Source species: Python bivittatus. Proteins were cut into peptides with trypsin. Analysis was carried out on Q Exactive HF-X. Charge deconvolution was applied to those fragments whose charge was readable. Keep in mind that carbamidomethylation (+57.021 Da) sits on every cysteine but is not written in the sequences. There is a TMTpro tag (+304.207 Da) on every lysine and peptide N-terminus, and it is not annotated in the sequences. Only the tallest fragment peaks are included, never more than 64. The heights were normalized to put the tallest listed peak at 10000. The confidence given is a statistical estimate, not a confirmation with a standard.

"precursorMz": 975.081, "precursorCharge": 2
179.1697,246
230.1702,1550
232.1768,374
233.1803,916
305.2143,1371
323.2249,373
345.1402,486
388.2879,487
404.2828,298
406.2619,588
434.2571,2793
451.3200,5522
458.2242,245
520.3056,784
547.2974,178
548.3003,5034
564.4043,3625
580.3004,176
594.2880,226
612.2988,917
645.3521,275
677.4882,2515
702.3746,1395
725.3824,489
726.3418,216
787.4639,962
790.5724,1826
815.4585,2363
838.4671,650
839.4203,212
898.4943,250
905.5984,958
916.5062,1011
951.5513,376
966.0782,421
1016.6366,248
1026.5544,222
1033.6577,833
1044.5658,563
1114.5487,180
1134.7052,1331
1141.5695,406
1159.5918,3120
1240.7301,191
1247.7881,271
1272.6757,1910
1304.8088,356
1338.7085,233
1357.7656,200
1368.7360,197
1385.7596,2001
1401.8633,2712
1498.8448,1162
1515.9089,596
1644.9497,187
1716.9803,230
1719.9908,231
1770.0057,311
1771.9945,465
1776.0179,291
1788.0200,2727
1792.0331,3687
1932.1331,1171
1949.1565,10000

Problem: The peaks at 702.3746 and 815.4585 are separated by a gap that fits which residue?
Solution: With a residue mass of 113.0841, leucine or isoleucine (L/I) matches the gap of 113.0839.

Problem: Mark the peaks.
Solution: y1 = 451.3200; y2 = 564.4043; y3 = 677.4882; y4 = 790.5724; y5 = 905.5984; y6 = 1033.6577; y7 = 1134.7052; y8 = 1247.7881; y9 = 1304.8088; y10 = 1401.8633; y11 = 1515.9089; b1 = 434.2571; b2 = 548.3003; b3 = 645.3521; b4 = 702.3746; b5 = 815.4585; b6 = 916.5062; b7 = 1044.5658; b8 = 1159.5918; b9 = 1272.6757; b10 = 1385.7596; b11 = 1498.8448; y6-NH3 = 1016.6366; b6-H2O = 898.4943; b7-H2O = 1026.5544; b10-NH3 = 1368.7360; a1 = 406.2619; a2 = 520.3056; a5 = 787.4639; a10 = 1357.7656; precursor-H2O++ = 966.0782; precursor = 1949.1565; internal TQD = 345.1402; internal LTQD = 458.2242; internal PGLTQD = 612.2988; intact tag = 305.2143

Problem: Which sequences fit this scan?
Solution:
1) ENPGLTQDIIIK (0.99)

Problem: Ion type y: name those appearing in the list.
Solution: y1, y2, y3, y4, y5, y6, y7, y8, y9, y10 and y11.